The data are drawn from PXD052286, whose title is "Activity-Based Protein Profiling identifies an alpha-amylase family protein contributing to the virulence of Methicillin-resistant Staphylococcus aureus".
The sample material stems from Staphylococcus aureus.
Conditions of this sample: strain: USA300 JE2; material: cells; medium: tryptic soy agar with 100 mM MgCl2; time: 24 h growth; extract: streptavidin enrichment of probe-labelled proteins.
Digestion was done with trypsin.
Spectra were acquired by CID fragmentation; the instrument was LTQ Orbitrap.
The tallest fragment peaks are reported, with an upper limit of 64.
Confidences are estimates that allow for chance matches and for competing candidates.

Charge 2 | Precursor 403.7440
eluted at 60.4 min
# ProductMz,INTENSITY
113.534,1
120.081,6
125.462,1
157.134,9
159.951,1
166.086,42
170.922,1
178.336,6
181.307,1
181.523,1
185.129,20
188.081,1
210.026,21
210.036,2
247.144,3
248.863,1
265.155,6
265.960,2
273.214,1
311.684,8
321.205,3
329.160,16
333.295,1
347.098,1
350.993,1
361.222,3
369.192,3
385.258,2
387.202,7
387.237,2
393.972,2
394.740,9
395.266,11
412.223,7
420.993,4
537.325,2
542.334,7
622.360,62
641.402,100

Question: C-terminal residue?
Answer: F = phenylalanine.

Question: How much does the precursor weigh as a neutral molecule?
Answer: 805.473 Da, the result of (m/z minus 1.00728) times 2.

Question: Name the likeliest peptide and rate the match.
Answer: {"AIPIFVF": "probable"}

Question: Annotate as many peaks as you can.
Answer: 120.081 is Imm-F, 157.134 is a2, 166.086 is y1, 185.129 is b2, 247.144 is y2-H2O, 265.155 is y2, 394.740 is precursor-H2O^2, 395.266 is b4, 412.223 is y3, 542.334 is b5, 622.360 is y5, 641.402 is b6

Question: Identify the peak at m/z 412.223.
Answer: m/z 412.223 = y3; the last 3 residues (FVF), charge 1+.